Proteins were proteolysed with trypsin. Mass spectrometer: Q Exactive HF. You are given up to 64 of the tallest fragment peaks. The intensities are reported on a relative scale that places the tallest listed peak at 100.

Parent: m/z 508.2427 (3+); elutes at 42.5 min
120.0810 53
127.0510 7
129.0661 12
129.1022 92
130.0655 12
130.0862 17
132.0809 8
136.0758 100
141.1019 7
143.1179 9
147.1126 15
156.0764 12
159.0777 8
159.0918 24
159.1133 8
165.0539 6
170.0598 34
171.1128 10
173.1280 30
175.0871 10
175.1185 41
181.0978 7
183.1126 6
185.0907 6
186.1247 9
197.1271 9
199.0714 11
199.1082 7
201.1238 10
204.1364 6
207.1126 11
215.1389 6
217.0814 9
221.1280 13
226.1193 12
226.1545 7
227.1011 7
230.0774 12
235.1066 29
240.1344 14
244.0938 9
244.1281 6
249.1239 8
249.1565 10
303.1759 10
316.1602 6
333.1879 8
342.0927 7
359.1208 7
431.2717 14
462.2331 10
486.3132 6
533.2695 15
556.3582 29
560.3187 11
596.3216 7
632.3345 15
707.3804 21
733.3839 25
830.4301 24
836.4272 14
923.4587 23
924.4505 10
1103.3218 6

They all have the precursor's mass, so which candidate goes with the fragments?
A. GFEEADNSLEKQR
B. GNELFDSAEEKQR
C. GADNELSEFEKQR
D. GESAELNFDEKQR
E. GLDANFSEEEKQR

Best fit: C
Per candidate, the matched b and y ions number 4 for A, 4 for B, 10 for C, 4 for D and 5 for E.

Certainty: 99%
Matched peaks: 120.0810 (Imm-F), 175.1185 (y1+), 923.4587 (y7+), 707.3804 (y5+), 533.2695 (int. FEKQ), 431.2717 (y3+), 836.4272 (y6+), 129.0661 (b2+), 560.3187 (y4+), 462.2331 (y7++), 303.1759 (y2+), 244.0938 (b3+), 359.1208 (int. DNE)